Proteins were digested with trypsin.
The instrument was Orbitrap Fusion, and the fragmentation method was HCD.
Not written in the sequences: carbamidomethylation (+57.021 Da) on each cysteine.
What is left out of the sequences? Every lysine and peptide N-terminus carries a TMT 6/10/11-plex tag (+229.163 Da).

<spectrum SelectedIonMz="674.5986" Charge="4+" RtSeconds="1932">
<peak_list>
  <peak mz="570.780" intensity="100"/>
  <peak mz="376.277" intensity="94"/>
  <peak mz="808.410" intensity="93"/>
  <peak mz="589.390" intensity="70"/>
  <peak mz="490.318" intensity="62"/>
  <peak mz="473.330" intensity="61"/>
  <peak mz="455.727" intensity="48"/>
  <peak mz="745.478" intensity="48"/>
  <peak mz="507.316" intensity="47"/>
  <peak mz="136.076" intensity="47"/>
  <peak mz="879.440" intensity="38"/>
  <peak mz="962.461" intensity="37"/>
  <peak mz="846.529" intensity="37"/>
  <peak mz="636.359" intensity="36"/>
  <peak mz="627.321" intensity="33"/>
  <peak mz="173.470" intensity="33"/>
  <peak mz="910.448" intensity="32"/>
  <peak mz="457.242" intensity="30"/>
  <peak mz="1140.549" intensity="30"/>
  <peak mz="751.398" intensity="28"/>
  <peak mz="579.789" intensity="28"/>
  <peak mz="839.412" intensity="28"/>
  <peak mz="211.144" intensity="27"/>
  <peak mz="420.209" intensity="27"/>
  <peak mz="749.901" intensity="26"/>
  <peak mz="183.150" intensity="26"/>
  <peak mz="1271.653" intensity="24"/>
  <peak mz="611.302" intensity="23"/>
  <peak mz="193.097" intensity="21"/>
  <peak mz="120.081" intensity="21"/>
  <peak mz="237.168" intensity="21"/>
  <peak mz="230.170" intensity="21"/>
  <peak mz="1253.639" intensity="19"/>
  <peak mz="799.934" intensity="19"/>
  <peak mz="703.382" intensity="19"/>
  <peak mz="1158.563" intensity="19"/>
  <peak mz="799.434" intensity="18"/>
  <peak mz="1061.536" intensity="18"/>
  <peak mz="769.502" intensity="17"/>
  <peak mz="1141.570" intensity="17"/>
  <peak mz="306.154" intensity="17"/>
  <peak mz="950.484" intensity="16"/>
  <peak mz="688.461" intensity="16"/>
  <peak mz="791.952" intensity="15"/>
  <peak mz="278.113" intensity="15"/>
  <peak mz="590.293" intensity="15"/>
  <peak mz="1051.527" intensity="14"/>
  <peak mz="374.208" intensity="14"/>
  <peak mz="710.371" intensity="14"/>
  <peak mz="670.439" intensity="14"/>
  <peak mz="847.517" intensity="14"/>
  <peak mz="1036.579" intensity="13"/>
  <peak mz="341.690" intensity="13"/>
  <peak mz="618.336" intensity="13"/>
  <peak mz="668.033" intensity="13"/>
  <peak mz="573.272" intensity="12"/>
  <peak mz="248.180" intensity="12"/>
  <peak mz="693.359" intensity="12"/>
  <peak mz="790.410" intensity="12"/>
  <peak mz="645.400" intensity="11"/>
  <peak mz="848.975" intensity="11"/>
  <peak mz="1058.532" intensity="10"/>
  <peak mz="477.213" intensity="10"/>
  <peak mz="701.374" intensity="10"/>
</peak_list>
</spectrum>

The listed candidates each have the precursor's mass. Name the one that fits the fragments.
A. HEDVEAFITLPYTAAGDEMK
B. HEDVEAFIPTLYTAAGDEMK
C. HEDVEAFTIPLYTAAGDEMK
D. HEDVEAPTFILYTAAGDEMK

It is C, HEDVEAFTIPLYTAAGDEMK.

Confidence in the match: firm, 99%
Labelled peaks:
570.780,b(8)-H2O++
376.277,y(1)
808.410,y(5)
455.727,b(6)++
507.316,y(2)
136.076,Imm-Y
879.440,y(6)
636.359,y(3)
627.321,b(9)-H2O++
910.448,b(6)
1140.549,b(8)-H2O
751.398,y(4)
579.789,b(8)++
839.412,b(5)
211.144,int IP
420.209,b(5)++
183.150,int IP-CO
1271.653,b(9)
611.302,b(3)
120.081,Imm-F
230.170,intact tag
1253.639,b(9)-H2O
1158.563,b(8)
306.154,b(3)++
950.484,y(7)
1051.527,y(8)
374.208,int PLY
710.371,b(4)
790.410,y(5)-H2O